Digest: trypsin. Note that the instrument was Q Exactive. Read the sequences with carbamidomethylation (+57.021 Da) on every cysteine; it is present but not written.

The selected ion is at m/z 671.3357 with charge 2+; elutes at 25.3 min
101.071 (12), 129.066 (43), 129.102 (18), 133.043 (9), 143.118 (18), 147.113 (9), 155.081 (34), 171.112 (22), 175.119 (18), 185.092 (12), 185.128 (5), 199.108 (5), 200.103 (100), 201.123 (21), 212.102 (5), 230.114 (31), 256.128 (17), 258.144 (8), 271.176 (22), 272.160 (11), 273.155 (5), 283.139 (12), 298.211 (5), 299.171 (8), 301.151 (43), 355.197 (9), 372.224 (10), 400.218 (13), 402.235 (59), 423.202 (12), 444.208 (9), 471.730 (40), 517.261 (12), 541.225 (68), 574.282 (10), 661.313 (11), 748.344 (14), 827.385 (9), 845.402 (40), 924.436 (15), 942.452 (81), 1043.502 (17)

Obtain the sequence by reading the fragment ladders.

At charge 2+, a precursor m/z of 671.3357 gives a neutral mass of 1340.657 Da.

Series: y; read from: C-terminus; start: water plus a proton (19.018):
y1 147.113: +128.095 = K
y ion 402.235: +255.122 = an unresolved gap
y ion 517.261: +115.026 = tentatively D
y ion 574.282: +57.021 = G
y ion 661.313: +87.031 = S
y ion 748.344: +87.031 = S
y ion 845.402: +97.058 = P
y ion 942.452: +97.050 = P
y ion 1043.502: +101.050 = T
MH+ - last y ion: 298.16 = an unresolved gap

In the b series, reading runs from the N-terminus and begins at a proton (1.007):
b ion 129.066: +128.059 = a gap, perhaps Q, or A + G
b ion 200.103: +71.037 = A
b ion 299.171: +99.068 = V
b ion 400.218: +101.047 = T

Sequence with mass gaps: <128.059>AVTPPSSG<115.026><255.122>K.

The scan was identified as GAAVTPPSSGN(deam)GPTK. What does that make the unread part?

GA accounts for the 128.059 gap (calc. 128.059).
N(deam) accounts for the 115.026 gap (calc. 115.027).
GPT accounts for the 255.122 gap (calc. 255.122).
Whole peptide: calculated 1340.657 Da, measured 1340.657.

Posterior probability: 99%
Interpreted peaks: [(147.113, "y1"), (402.235, "y4"), (517.261, "y5"), (574.282, "y6"), (661.313, "y7"), (748.344, "y8"), (845.402, "y9"), (423.202, "y9(2+)"), (942.452, "y10"), (471.730, "y10(2+)"), (1043.502, "y11"), (129.066, "b2"), (200.103, "b3"), (299.171, "b4"), (400.218, "b5"), (129.102, "y1-H2O"), (827.385, "y9-H2O"), (924.436, "y10-H2O"), (101.071, "a2"), (271.176, "a4"), (372.224, "a5"), (143.118, "internal AV-CO"), (155.081, "internal GP"), (171.112, "internal AV"), (185.092, "internal PS"), (199.108, "internal TP"), (201.123, "internal VT"), (256.128, "internal GPT"), (272.160, "internal AVT"), (541.225, "internal PPSSGN(deam)")]